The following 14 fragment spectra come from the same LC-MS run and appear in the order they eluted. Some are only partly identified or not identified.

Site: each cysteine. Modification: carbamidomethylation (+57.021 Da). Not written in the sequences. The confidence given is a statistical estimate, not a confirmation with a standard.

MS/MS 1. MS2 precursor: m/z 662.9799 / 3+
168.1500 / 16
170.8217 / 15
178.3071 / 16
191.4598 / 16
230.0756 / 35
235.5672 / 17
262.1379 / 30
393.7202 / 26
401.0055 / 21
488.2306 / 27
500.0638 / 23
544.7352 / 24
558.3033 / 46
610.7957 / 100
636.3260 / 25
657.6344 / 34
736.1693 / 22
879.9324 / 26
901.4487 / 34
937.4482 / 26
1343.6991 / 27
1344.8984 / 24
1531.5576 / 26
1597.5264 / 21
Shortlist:
  NDDDQKIEQDGIKPEDK [strong]
Elemental formula: C81H131N23O35; Error: +0.0 ppm; Explained intensity: 26%; Organism: Homo sapiens
Peak identities:
230.0756: b2
262.1379: y2
393.7202: y7(2+)
488.2306: y4
636.3260: y11(2+)
901.4487: y8

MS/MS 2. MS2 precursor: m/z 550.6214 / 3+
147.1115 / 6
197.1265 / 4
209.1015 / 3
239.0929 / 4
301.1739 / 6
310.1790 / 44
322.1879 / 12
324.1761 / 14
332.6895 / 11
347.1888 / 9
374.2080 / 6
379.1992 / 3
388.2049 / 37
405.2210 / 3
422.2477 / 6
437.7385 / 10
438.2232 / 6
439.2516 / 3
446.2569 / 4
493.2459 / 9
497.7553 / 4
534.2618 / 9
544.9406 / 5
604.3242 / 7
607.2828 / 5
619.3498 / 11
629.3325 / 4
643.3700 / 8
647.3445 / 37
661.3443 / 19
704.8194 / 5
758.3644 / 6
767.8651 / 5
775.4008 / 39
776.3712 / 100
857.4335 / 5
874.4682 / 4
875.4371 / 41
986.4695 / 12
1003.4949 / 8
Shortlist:
  ISEGFELLNSGQSIR [weak]
Peak identities:
324.1761: y6(2+)
437.7385: y8(2+)
544.9406: parent-NH3(3+)
629.3325: y6-H2O
647.3445: y6
758.3644: b7-H2O
776.3712: b7
857.4335: y8-NH3
874.4682: y8
986.4695: b9-NH3
1003.4949: b9

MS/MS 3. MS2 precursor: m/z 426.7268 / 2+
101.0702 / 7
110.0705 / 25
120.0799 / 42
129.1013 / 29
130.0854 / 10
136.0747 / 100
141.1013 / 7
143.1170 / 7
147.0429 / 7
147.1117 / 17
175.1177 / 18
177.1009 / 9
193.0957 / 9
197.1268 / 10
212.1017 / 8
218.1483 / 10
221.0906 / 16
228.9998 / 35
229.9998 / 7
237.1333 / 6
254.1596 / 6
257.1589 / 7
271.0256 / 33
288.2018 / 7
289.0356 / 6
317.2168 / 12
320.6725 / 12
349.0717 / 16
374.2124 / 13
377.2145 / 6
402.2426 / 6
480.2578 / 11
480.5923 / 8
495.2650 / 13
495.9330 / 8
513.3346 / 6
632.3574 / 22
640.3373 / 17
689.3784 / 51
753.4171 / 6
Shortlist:
  YGSLDVAK [very strong]
Elemental formula: C38H61N9O13; Error: +0.2 ppm; Explained intensity: 43%; Organism: Homo sapiens
Peak identities:
129.1013: y1-H2O
130.0854: y1-NH3
136.0747: Imm-Y
147.1117: y1
193.0957: a2
218.1483: y2
221.0906: b2
317.2168: y3
632.3574: y6
689.3784: y7

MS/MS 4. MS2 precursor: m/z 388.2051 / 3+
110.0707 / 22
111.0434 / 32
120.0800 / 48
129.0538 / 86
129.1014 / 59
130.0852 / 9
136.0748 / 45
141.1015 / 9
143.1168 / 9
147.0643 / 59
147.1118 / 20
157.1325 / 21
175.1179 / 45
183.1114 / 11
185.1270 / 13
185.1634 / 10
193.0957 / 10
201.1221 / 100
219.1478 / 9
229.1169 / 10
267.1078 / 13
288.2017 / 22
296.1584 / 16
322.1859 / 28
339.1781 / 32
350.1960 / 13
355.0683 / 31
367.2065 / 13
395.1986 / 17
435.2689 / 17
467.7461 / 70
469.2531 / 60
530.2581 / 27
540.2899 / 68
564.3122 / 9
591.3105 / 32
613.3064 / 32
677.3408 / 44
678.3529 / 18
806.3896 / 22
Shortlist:
  DIKEHAFFR [very strong]
Elemental formula: C54H79N15O14; Error: +0.3 ppm; Explained intensity: 44%; Organism: Homo sapiens
Peak identities:
110.0707: Imm-H
120.0800: Imm-F
175.1179: y1
201.1221: a2
229.1169: b2
267.1078: internal EH
322.1859: y2
339.1781: y5(2+)
395.1986: internal KEH
467.7461: y7(2+)
469.2531: y3
540.2899: y4
806.3896: y6

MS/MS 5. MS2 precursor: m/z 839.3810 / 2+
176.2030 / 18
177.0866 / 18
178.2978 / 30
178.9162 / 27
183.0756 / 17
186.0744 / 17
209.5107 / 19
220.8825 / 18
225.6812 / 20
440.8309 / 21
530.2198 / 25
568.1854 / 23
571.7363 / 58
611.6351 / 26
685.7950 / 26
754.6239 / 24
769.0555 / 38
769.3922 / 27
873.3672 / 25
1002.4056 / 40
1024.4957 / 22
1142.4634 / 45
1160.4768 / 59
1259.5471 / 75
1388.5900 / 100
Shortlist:
  ANRADSEEEGTVELSA [strong]
Elemental formula: C66H108N20O31; Error: -0.9 ppm; Explained intensity: 58%; Organism: Homo sapiens
Peak identities:
177.0866: y2
530.2198: b10(2+)
571.7363: b11-H2O(2+)
685.7950: b13-H2O(2+)
873.3672: b8
1002.4056: b9
1142.4634: b11-H2O
1160.4768: b11
1259.5471: b12
1388.5900: b13

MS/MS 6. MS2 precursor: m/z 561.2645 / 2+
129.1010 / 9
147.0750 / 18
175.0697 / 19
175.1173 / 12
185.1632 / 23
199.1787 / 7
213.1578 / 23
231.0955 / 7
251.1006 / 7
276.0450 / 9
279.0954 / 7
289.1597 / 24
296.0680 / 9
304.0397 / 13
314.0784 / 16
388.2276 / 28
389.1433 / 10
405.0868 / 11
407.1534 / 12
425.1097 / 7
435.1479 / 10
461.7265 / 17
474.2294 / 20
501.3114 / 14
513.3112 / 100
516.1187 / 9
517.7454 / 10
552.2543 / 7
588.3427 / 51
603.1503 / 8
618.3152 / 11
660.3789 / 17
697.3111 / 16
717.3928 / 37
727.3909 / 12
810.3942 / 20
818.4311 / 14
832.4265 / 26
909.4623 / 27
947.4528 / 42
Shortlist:
  SSDDGFPQIR [very strong]
Elemental formula: C47H72N14O18; Error: -0.4 ppm; Explained intensity: 43%; Organism: Homo sapiens
Peak identities:
147.0750: a2
175.0697: b2
175.1173: y1
435.1479: internal DDGF
474.2294: y8(2+)
513.3112: y4
517.7454: y9(2+)
552.2543: parent-H2O(2+)
660.3789: y5
717.3928: y6
832.4265: y7
947.4528: y8

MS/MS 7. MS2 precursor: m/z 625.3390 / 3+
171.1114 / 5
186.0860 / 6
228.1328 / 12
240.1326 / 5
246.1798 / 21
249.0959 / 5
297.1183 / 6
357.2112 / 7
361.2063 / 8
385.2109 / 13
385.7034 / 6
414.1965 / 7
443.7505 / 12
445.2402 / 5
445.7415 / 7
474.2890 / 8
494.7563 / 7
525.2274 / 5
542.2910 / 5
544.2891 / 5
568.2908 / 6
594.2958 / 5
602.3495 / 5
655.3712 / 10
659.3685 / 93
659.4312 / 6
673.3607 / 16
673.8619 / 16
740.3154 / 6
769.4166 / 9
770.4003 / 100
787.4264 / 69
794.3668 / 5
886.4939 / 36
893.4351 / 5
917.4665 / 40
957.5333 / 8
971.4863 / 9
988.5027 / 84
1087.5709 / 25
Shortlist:
  KVEQGLDFAVQGQLDVK [very strong]
Elemental formula: C83H136N22O27; Error: +0.3 ppm; Explained intensity: 86%; Organism: Homo sapiens
Peak identities:
171.1114: internal GL
186.0860: internal QG
228.1328: internal VQ
246.1798: y2
357.2112: b3
361.2063: y3
385.2109: y7-H2O(2+)
385.7034: b7(2+)
414.1965: internal VEQG
443.7505: y8(2+)
474.2890: y4
494.7563: b9(2+)
542.2910: b5
544.2891: b10(2+)
602.3495: y5
655.3712: b6
659.3685: y6
769.4166: y7-H2O
770.4003: b7
787.4264: y7
886.4939: y8
917.4665: b8
957.5333: y9
971.4863: b9-NH3
988.5027: b9
1087.5709: b10

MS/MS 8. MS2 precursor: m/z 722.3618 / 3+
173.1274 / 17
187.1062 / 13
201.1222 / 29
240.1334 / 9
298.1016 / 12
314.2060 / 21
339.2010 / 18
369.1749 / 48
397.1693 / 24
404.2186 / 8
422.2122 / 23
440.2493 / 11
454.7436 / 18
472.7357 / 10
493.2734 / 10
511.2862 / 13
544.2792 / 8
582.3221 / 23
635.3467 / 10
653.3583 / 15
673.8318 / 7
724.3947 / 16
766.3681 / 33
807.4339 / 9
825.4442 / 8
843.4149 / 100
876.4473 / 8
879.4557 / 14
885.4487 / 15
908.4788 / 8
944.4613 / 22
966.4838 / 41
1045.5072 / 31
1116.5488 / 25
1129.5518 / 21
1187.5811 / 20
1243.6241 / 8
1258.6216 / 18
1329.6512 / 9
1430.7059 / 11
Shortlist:
  (-17.03)-QADVPAAVTAAAATTPAAEDAAAK [strong]
Elemental formula: C92H149N25O35; Error: -0.6 ppm; Explained intensity: 58%; Organism: Homo sapiens
Peak identities:
201.1222: y2-NH3
240.1334: internal PAA
298.1016: b3
339.2010: internal VPAA
369.1749: a4
397.1693: b4
422.2122: y9(2+)
440.2493: internal PAAVT
472.7357: y10(2+)
511.2862: internal PAAVTA
843.4149: y9
876.4473: y20-NH3(2+)
944.4613: y10
1045.5072: y11
1116.5488: y12
1187.5811: y13
1258.6216: y14
1329.6512: y15
1430.7059: y16

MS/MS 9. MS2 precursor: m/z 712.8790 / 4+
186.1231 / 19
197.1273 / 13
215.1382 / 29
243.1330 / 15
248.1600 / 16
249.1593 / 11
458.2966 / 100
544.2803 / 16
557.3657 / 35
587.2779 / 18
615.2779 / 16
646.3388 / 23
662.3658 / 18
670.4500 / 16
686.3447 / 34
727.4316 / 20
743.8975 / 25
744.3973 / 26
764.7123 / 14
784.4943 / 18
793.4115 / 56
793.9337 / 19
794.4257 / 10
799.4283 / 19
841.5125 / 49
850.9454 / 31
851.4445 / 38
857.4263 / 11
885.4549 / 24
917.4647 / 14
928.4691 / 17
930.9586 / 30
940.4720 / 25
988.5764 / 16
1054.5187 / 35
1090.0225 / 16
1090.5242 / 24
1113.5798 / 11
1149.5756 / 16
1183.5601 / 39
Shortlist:
  SRDVEVLEGKPIYVDCFGNLVPLTK [very strong]
Elemental formula: C128H206N32O39S; Error: +1.0 ppm; Explained intensity: 64%; Organism: Homo sapiens
Peak identities:
186.1231: internal GK
197.1273: internal VP
215.1382: internal LT
248.1600: y2
458.2966: y4
557.3657: y5
587.2779: b5
662.3658: b12(2+)
670.4500: y6
686.3447: b6
743.8975: b13(2+)
744.3973: b13(2+) M+1
764.7123: b20(3+)
784.4943: y7
799.4283: b7
841.5125: y8
850.9454: b15(2+)
851.4445: b15(2+) M+1
928.4691: b8
930.9586: b16(2+)
988.5764: y9
1090.0225: b19(2+)
1090.5242: b19(2+) M+1
1113.5798: b10
Likely interfering peptide: ELENFFQELEK (2+, m/z 713.35): b2 243.1330, y5 646.3388, y6 793.4115, y7 940.4720, y8 1054.5187, y9 1183.5601

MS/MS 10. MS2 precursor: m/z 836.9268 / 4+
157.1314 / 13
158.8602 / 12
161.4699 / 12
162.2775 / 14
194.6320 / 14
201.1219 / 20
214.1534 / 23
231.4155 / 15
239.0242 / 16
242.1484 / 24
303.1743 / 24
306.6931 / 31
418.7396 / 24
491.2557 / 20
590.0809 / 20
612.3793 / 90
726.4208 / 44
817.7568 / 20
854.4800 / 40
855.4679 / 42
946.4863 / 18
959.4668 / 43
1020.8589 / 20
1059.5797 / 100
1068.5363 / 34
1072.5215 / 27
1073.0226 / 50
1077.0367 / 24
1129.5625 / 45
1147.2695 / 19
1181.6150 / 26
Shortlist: unassigned

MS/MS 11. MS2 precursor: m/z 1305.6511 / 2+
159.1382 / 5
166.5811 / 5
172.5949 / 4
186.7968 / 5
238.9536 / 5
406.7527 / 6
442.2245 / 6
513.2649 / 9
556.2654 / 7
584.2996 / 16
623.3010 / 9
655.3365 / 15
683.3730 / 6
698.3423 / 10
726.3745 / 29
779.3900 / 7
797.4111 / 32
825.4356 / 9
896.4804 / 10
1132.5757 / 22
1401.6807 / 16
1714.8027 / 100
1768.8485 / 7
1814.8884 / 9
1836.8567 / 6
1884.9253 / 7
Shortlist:
  EAAVAAAAAAVPSEPGDPLEAVAFEEK [strong]
Elemental formula: C115H180N28O41; Error: +0.6 ppm; Explained intensity: 77%; Organism: Homo sapiens
Peak identities:
442.2245: b5
513.2649: b6
584.2996: b7
623.3010: y5
655.3365: b8
726.3745: b9
779.3900: b10-H2O
797.4111: b10
896.4804: b11
1132.5757: y10
1401.6807: y13
1714.8027: y16
1884.9253: y18

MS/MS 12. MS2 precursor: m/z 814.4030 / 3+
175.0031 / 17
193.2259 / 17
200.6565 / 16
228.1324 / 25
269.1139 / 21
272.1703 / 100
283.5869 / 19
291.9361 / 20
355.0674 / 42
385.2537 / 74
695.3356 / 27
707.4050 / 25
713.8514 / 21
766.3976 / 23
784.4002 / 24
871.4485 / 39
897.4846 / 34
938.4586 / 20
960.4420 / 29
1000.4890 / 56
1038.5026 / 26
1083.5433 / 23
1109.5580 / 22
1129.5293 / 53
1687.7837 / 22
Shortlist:
  TPEELTILGETQEEEDEILPR [strong]
Elemental formula: C104H169N25O42; Error: +0.6 ppm; Explained intensity: 54%; Organism: Homo sapiens
Peak identities:
272.1703: y2
385.2537: y3
766.3976: b7-H2O
784.4002: b7
871.4485: y7
897.4846: b8
1000.4890: y8
1083.5433: b10
1129.5293: y9

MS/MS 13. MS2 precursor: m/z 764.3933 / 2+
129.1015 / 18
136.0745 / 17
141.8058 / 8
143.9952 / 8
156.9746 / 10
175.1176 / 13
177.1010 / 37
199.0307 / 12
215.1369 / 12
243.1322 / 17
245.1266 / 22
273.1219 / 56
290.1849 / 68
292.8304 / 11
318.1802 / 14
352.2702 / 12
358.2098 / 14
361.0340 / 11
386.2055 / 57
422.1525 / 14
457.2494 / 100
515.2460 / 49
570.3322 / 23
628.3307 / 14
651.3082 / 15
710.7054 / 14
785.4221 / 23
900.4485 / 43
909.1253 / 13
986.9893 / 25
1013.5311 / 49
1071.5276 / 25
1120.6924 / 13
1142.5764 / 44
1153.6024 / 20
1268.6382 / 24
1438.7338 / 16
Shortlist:
  QKEAYLEFEKSR [strong]
Elemental formula: C68H106N18O22; Error: -0.6 ppm; Explained intensity: 31%; Organism: Homo sapiens
Peak identities:
136.0745: Imm-Y
175.1176: y1
245.1266: y2-NH3
358.2098: a3
386.2055: b3
457.2494: b4
1071.5276: y8
1142.5764: y9

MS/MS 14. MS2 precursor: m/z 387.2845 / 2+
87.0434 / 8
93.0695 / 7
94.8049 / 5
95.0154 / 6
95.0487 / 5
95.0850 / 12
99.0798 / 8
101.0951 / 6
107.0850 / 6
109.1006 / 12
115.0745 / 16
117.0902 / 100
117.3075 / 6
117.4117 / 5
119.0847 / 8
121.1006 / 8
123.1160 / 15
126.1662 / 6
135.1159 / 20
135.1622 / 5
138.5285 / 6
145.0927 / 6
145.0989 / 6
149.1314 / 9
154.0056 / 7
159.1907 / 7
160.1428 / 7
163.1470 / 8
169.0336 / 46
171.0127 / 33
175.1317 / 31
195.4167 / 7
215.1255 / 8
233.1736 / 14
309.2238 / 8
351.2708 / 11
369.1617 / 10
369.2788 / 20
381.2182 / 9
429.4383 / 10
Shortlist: no confident match

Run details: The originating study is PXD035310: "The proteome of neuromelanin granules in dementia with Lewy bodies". Sample: Homo sapiens. Proteins were subjected to digestion with trypsin. Setup: Orbitrap Fusion Lumos, HCD.